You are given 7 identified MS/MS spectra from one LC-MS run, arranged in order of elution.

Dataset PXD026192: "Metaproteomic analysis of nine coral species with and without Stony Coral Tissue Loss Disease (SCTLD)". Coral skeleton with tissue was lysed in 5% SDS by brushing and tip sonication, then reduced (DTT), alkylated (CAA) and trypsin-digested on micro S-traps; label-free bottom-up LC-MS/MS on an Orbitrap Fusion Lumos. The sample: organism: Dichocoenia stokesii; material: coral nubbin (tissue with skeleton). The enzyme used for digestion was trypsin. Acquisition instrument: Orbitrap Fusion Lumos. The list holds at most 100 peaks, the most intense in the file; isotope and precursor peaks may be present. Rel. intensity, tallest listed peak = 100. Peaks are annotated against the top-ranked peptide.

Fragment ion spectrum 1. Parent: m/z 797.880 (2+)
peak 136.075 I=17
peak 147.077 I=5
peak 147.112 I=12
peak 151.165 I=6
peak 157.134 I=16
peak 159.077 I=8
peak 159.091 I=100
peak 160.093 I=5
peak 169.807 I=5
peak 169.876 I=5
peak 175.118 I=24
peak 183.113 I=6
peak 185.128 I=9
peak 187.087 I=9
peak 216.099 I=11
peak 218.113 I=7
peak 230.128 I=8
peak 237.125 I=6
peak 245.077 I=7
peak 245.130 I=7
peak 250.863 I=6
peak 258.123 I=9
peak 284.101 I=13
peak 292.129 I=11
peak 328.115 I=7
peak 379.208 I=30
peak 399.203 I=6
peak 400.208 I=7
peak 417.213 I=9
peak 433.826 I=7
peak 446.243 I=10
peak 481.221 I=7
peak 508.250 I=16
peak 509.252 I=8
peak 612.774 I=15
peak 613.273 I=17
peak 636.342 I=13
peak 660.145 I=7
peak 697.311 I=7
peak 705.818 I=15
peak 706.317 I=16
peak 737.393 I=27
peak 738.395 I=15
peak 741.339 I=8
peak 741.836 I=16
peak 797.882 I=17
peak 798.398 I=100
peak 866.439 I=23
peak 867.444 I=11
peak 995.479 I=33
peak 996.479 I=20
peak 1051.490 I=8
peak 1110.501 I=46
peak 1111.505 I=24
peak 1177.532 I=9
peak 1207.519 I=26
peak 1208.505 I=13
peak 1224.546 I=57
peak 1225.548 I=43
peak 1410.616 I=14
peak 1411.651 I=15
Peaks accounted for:
y1	175.118
y3	379.208
y4	508.250
y5	636.342
y6	737.393
y7	866.439
y8	995.479
y9	1110.501
y10	1224.546
y10++	612.774
y11	1410.616
y11++	705.818
y12++	741.339
b2	185.128
y10-NH3	1207.519
y11-NH3++	697.311
a2	157.134
precursor++	797.882
int(AW-CO)	230.128
int(DE)	245.077
int(AW)	258.123
immonium W	159.091
immonium W iso1	160.093
y4 iso1	509.252
y10++ iso1	613.273
y11++ iso1	706.317
y6 iso1	738.395
y7 iso1	867.444
y8 iso1	996.479
y9 iso1	1111.505
y10 iso1	1225.548
Candidates, best first: {"IAWNDEETKEGFR": "confident, 99%"}
Share of listed intensity explained: 66%
Precursor neutral mass: 1593.745 Da
Order not shown by the fragments: G11-F12

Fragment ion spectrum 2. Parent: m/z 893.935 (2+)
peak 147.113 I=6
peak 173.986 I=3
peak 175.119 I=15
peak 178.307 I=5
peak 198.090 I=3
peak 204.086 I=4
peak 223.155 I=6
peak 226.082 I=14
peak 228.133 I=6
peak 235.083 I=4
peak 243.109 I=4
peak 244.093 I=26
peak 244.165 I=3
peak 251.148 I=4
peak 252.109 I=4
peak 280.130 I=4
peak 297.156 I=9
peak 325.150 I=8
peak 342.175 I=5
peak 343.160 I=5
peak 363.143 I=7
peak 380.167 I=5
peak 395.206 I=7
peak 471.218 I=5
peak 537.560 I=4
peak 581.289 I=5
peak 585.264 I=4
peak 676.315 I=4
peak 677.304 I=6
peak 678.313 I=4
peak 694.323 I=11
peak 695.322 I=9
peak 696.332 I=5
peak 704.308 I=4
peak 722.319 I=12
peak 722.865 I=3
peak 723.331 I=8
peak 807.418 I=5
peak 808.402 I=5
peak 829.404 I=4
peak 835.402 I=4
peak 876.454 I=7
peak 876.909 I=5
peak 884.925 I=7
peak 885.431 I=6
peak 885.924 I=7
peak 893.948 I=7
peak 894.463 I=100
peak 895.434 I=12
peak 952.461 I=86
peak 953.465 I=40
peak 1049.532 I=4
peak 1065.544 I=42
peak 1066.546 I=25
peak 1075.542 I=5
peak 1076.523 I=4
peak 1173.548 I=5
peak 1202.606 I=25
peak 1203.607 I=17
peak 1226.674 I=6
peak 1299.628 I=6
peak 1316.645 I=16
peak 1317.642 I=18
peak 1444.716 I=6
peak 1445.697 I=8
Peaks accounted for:
y1	175.119
y3	395.206
y4	581.289
y6	808.402
y8	952.461
y9	1065.544
y10	1202.606
y11	1316.645
y12	1444.716
y12++	722.865
y14++	829.404
b2	244.093
b3	343.160
b4	471.218
b5	585.264
b6	722.319
b7	835.402
y11-NH3	1299.628
b2-H2O	226.082
b3-H2O	325.150
b6-H2O	704.308
a6	694.323
precursor-H2O++	884.925
int(HI-CO)	223.155
int(VQ)	228.133
int(QN)	243.109
int(HI)	251.148
int(NH)	252.109
int(NVQ)	342.175
int(QNH)	380.167
a6 iso1	695.322
a6 iso2	696.332
precursor-H2O++ iso1	885.431
y8 iso1	953.465
y9 iso1	1066.546
y10 iso1	1203.607
y11 iso1	1317.642
Candidates, best first: {"ENVQNHIGSLNWGYR": "confident, 99%"}
Share of listed intensity explained: 66%
Precursor neutral mass: 1785.855 Da
Order not shown by the fragments: G8-S9, L10-N11, G13-Y14

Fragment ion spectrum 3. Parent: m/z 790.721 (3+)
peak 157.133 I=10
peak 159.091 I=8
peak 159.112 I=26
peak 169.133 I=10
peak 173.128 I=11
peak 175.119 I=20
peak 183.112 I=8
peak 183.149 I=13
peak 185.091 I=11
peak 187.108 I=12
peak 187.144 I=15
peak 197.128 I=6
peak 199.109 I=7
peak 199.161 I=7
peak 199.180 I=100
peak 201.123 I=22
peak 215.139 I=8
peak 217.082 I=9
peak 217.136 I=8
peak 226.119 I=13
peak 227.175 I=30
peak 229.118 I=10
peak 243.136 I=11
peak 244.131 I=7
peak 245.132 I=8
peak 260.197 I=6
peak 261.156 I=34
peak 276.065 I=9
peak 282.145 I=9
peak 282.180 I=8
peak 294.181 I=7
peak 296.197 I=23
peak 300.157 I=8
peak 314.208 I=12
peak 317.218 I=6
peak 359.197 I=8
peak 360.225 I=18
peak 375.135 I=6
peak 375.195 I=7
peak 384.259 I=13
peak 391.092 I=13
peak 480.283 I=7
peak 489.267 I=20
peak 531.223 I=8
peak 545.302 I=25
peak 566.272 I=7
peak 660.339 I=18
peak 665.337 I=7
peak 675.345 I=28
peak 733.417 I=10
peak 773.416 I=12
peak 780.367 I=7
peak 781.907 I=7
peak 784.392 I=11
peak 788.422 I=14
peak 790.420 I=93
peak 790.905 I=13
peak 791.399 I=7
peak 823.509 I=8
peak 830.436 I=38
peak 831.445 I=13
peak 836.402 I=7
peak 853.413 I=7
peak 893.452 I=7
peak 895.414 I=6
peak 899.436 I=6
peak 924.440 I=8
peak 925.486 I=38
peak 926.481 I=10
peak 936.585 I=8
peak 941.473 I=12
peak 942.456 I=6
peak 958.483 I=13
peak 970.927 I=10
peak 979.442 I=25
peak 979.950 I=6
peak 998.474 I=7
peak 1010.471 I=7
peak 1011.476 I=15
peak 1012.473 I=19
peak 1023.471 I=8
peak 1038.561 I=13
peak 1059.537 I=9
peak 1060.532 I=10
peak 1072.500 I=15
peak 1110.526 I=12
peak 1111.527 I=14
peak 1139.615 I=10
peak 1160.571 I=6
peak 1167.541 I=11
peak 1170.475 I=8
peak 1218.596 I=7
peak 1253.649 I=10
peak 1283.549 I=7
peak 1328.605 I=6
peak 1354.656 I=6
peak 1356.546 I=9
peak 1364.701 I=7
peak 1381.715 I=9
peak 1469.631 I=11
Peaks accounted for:
y2	261.156
y3	360.225
y4	489.267
y5	675.345
y6	788.422
y7	925.486
y8	1038.561
y9	1139.615
y10	1253.649
y11	1381.715
y13++	784.392
y15++	899.436
y16++	979.442
y18++	1072.500
b2	227.175
b3	314.208
y2-NH3	244.131
y11-NH3	1364.701
y16-NH3++	970.927
b3-H2O	296.197
a2	199.180
int(VC[+57.0215]D)	375.135
int(C[+57.0215]DD)	391.092
int(HLWE)	566.272
immonium W	159.091
y7 iso1	926.481
y16++ iso1	979.950
Candidates, best first: {"IISVC[+57.0215]DDGEQNTIHLWEVNK": "confident, 99%"}
Share of listed intensity explained: 37%
Precursor neutral mass: 2369.141 Da
Order not shown by the fragments: G8-E9, N19-K20

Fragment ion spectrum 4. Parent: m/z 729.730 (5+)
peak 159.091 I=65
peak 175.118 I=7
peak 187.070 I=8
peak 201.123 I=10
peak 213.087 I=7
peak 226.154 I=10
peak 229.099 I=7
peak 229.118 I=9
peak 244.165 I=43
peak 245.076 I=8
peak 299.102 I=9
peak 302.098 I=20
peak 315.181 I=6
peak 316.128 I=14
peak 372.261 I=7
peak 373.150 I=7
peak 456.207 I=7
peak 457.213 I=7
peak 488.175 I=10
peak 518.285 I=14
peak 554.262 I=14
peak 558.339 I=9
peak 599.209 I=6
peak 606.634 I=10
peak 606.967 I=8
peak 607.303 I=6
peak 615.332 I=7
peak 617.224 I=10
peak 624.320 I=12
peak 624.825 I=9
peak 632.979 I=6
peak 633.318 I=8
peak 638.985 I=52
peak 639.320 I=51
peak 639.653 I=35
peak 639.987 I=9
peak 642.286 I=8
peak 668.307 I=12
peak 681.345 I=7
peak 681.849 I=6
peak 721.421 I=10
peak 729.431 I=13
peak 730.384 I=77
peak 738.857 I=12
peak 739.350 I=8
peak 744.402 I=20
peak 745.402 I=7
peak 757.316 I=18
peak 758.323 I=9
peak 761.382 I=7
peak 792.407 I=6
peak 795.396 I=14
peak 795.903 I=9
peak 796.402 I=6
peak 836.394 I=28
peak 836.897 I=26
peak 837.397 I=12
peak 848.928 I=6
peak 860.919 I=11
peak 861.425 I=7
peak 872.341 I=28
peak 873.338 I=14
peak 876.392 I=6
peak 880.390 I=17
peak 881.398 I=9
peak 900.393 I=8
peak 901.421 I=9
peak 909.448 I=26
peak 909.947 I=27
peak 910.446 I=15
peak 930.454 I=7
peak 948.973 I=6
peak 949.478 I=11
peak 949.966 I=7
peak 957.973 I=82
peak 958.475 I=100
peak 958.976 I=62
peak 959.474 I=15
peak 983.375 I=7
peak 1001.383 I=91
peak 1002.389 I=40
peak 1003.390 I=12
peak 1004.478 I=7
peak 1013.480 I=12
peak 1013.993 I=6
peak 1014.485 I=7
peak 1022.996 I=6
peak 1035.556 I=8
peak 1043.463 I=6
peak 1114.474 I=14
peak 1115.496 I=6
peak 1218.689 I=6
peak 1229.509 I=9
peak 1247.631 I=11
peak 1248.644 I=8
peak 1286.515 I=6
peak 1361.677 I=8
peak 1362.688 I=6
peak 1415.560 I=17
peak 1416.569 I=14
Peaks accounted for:
y2	244.165
y3	372.261
y4	558.339
y6	744.402
y8	1035.556
y8++	518.285
y10	1247.631
y10++	624.320
y11	1361.677
y11++	681.345
y12++	738.857
y13++	795.396
y14++	860.919
y15++	909.448
y15+++	606.634
y16++	957.973
y16+++	638.985
b2	226.154
b4	456.207
b5	642.286
b6	757.316
b7	872.341
b8	1001.383
b9	1114.474
b11	1286.515
b12	1415.560
y16-H2O++	948.973
y17-H2O++	1013.480
b8-H2O	983.375
int(GE)	187.070
int(ID-CO)	201.123
int(PD)	213.087
int(PM)	229.099
int(ID)	229.118
int(DE)	245.076
int(DGE)	302.098
int(WK)	315.181
int(EW)	316.128
int(GEW)	373.150
int(PMID)	457.213
int(DGEW)	488.175
int(PPMID)	554.262
int(PPMIDN)	668.307
immonium W	159.091
y15+++ iso1	606.967
y15+++ iso2	607.303
y10++ iso1	624.825
y16+++ iso1	639.320
y16+++ iso2	639.653
y16+++ iso3	639.987
y11++ iso1	681.849
y6 iso1	745.402
b6 iso1	758.323
y13++ iso1	795.903
y13++ iso2	796.402
y14++ iso1	861.425
b7 iso1	873.338
y15++ iso1	909.947
y15++ iso2	910.446
y16-H2O++ iso1	949.478
y16++ iso1	958.475
y16++ iso2	958.976
y16++ iso3	959.474
b8 iso1	1002.389
b8 iso2	1003.390
y10 iso1	1248.644
y11 iso1	1362.688
b12 iso1	1416.569
Candidates, best first: {"KPDDWDDEIDGEWEPPMIDNPDYKGEWKPK": "confident, 99%"}
Share of listed intensity explained: 78%
Precursor neutral mass: 3643.614 Da
Order not shown by the fragments: K1-P2, D10-G11, W13-E14, P21-D22, Y23-K24, G25-E26, P29-K30

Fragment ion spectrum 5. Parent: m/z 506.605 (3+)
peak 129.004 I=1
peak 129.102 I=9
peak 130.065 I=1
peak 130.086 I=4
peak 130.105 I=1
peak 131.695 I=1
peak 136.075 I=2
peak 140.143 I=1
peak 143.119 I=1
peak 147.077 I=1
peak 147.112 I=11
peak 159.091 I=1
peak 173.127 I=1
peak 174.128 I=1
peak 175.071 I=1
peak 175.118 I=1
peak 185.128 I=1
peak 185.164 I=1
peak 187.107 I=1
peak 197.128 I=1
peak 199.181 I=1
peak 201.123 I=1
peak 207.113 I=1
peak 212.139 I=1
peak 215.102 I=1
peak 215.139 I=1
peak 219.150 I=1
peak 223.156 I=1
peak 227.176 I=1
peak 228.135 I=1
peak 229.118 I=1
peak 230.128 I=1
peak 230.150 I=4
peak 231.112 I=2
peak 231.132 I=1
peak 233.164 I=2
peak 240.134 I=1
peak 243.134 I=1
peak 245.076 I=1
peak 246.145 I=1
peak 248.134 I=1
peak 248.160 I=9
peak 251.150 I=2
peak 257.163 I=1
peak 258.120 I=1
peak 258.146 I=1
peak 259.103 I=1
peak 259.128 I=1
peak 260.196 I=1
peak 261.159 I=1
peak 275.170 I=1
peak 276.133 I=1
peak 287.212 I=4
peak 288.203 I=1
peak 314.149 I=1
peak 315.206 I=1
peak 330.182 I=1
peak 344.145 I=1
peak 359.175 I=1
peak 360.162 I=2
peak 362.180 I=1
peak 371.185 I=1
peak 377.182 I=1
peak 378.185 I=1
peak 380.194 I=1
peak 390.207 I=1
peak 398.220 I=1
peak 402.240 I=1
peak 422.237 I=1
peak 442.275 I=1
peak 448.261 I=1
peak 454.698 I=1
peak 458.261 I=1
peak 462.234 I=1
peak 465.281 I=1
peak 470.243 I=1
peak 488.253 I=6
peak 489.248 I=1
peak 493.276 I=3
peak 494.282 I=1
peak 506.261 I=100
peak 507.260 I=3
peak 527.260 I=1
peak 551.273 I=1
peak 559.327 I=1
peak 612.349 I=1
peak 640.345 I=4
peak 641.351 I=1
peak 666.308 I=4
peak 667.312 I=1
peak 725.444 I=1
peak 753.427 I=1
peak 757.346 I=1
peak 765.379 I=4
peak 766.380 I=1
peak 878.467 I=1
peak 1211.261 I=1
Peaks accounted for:
y1	147.112
y2	275.170
y3	422.237
y4	551.273
y5	666.308
y6	765.379
y7	878.467
b2	251.150
b3	380.194
b4	493.276
b5	640.345
b6	753.427
y1-H2O	129.102
y1-NH3	130.086
y2-H2O	257.163
y2-NH3	258.146
b3-H2O	362.180
a2	223.156
a4	465.281
a5	612.349
int(VDE)	344.145
y1-H2O iso1	130.105
b4 iso1	494.282
b5 iso1	641.351
y5 iso1	667.312
y6 iso1	766.380
Candidates, best first: {"HLELFLVDEFQK": "confident, 99%"}
Share of listed intensity explained: 25%
Precursor neutral mass: 1516.793 Da
Order not shown by the fragments: H1-L2

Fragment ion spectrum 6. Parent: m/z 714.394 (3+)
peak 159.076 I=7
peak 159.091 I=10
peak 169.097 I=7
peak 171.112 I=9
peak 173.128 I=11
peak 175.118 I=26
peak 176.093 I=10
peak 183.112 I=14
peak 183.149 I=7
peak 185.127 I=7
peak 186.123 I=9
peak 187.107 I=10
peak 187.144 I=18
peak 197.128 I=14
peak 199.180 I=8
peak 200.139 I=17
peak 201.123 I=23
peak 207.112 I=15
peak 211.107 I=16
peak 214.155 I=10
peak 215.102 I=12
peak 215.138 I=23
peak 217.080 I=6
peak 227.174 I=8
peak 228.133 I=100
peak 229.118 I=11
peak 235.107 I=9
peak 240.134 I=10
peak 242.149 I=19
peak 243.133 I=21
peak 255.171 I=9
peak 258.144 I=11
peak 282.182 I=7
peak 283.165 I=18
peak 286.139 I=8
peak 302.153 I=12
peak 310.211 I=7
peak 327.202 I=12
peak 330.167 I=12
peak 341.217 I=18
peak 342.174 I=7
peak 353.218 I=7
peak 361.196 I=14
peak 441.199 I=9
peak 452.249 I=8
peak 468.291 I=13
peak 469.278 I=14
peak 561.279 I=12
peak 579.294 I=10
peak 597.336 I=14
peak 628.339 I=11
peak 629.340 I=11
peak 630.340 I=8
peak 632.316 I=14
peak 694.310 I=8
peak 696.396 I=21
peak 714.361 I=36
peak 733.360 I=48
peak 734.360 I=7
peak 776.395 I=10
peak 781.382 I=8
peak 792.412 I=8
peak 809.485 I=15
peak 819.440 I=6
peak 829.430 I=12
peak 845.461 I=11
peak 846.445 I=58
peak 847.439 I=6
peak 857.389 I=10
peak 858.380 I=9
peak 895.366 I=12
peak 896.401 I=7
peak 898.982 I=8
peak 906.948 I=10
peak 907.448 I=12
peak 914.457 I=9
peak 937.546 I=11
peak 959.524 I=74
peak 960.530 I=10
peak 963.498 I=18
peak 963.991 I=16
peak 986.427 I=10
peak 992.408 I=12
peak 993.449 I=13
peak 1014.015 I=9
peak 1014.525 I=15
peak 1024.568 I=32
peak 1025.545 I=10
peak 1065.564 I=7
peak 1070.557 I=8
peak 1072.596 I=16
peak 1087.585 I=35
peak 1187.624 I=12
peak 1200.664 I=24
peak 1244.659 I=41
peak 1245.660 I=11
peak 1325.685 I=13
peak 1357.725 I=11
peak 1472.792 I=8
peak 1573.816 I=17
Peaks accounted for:
y4	468.291
y5	597.336
y6	696.396
y7	809.485
y8	937.546
y8++	469.278
y9	1024.568
y10	1187.624
y11	1244.659
y12	1357.725
y13	1472.792
y14	1573.816
y18++	1014.525
b2	228.133
b3	327.202
y2-NH3	201.123
y16-H2O++	898.982
b2-NH3	211.107
a2	200.139
int(DLG)	286.139
int(ITD)	330.167
int(VQI)	341.217
int(NVQ)	342.174
y11 iso1	1245.660
Candidates, best first: {"LNVQITDLGYSQIVEHLAK": "confident, 99%"}
Share of listed intensity explained: 30%
Precursor neutral mass: 2140.160 Da
Order not shown by the fragments: Q4-I5, H16-K19

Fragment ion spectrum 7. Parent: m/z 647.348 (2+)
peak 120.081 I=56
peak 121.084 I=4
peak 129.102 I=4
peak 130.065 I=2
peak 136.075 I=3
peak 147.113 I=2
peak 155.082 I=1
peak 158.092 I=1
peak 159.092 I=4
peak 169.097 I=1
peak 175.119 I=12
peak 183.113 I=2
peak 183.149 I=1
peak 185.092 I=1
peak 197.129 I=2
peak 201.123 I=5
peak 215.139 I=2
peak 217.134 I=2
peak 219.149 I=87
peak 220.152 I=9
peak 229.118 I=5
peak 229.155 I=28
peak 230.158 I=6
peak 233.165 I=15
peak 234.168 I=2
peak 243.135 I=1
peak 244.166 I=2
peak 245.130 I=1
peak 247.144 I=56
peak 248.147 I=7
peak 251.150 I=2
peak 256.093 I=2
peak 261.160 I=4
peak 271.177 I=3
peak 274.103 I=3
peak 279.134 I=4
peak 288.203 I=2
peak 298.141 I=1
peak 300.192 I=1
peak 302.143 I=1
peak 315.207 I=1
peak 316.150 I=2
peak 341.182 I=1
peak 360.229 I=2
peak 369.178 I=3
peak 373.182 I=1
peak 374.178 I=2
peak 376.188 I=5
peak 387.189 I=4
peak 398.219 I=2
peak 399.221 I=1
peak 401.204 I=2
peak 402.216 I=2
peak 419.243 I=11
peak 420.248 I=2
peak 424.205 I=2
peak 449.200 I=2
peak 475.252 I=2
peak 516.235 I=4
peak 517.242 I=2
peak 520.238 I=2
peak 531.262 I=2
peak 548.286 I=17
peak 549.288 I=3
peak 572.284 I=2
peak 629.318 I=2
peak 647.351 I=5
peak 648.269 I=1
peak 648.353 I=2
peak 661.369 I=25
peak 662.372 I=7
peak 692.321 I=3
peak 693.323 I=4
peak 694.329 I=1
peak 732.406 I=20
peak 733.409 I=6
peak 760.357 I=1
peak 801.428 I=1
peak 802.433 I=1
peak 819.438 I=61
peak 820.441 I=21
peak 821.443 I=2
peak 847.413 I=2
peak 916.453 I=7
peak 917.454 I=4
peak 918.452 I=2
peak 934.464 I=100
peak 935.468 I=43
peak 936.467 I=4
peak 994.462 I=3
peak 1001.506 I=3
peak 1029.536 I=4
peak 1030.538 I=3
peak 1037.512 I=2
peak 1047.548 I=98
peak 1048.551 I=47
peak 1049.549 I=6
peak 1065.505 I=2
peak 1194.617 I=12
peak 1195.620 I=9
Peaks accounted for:
y1	175.119
y2	288.203
y3	419.243
y4	548.286
y5	661.369
y6	732.406
y7	819.438
y8	934.464
y9	1047.548
y10	1194.617
b2	247.144
b3	360.229
b4	475.252
y1-NH3	158.092
y2-NH3	271.177
y3-NH3	402.216
y4-NH3	531.262
y7-H2O	801.428
y8-H2O	916.453
y9-H2O	1029.536
a2	219.149
precursor++	647.351
int(ID-CO)	201.123
int(IE-CO)	215.139
int(ML-CO)	217.134
int(ID)	229.118
int(FI-CO)	233.165
int(IE)	243.135
int(ML)	245.130
int(DSA-H2O)	256.093
int(FI)	261.160
int(DSA)	274.103
int(IDS-H2O)	298.141
int(IDS)	316.150
int(FID)	376.188
int(IDSA)	387.189
int(SAIE)	401.204
immonium F	120.081
immonium F iso1	121.084
a2 iso1	220.152
int(FI-CO) iso1	234.168
b2 iso1	248.147
y3 iso1	420.248
y4 iso1	549.288
y5 iso1	662.372
y6 iso1	733.409
y7-H2O iso1	802.433
y7 iso1	820.441
y7 iso2	821.443
y8-H2O iso1	917.454
y8-H2O iso2	918.452
y8 iso1	935.468
y8 iso2	936.467
y9-H2O iso1	1030.538
y9 iso1	1048.551
y9 iso2	1049.549
y10 iso1	1195.620
Candidates, best first: {"VFIDSAIEMLR": "confident, 99%"}
Share of listed intensity explained: 87%
Precursor neutral mass: 1292.681 Da
Order not shown by the fragments: none